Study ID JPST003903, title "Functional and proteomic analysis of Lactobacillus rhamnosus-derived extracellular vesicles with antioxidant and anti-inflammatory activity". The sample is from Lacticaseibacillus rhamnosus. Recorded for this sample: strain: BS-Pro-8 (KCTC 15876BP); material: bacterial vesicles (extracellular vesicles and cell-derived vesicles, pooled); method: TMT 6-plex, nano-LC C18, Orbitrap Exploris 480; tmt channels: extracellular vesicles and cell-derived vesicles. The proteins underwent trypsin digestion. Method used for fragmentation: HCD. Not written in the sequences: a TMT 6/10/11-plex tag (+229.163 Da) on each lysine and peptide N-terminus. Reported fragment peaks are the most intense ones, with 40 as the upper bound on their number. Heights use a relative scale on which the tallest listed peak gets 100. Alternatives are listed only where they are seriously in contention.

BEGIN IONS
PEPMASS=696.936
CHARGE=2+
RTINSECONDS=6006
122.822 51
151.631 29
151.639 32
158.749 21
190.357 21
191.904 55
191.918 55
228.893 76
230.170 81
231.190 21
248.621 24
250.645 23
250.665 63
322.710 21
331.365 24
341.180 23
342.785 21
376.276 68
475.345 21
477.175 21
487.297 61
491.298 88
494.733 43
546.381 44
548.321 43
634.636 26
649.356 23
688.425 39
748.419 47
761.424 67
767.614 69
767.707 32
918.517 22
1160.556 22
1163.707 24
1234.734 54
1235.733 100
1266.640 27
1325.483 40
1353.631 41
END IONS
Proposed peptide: GTFNVVAVK
Estimated confidence: confident, 99%
Explained intensity: 21%
Backbone bonds with an ion: 5 of 8
Observed mass: 1391.857 Da
Fragment assignments: 230.170 -> tag ion, 376.276 -> y1, 475.345 -> y2, 546.381 -> y3, 649.356 -> b4, 688.425 -> p-NH3 2+, 748.419 -> b5, 918.517 -> b7